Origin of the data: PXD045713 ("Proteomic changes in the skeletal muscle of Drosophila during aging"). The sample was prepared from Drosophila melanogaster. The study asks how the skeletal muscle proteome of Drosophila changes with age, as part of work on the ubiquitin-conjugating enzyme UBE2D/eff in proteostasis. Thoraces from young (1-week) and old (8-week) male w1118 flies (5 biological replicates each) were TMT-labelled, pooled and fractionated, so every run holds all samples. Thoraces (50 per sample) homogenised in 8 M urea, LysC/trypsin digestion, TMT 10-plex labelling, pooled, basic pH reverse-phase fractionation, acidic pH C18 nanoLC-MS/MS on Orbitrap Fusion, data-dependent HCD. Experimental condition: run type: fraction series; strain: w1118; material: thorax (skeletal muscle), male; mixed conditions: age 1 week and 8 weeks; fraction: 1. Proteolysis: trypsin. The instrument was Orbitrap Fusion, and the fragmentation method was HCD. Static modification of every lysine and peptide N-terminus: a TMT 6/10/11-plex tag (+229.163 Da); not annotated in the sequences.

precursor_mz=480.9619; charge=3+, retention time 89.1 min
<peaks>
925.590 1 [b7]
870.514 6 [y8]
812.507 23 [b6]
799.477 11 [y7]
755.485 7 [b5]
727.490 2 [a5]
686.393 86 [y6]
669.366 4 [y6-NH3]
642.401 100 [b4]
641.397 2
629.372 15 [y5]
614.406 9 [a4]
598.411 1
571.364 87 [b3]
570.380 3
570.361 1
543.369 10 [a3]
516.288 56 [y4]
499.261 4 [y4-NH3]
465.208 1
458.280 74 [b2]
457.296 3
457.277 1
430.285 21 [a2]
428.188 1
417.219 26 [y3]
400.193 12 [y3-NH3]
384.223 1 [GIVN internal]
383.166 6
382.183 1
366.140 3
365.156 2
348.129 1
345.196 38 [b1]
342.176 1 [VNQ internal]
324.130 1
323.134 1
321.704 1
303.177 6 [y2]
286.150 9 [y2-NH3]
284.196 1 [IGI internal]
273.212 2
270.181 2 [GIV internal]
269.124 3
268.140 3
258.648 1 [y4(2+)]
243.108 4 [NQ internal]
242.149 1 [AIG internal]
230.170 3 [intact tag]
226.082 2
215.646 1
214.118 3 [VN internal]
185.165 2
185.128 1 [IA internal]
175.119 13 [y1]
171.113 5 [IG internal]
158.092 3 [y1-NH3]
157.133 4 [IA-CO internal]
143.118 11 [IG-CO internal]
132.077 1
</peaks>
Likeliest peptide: DIIAIGIVNQR - 0.99
Mods: only the fixed ones; Protein match: glycerol kinase (Dmel\CG8298, Q7JY99); Residues: 84-94; Species: Drosophila melanogaster; Precursor neutral mass: 1439.864 Da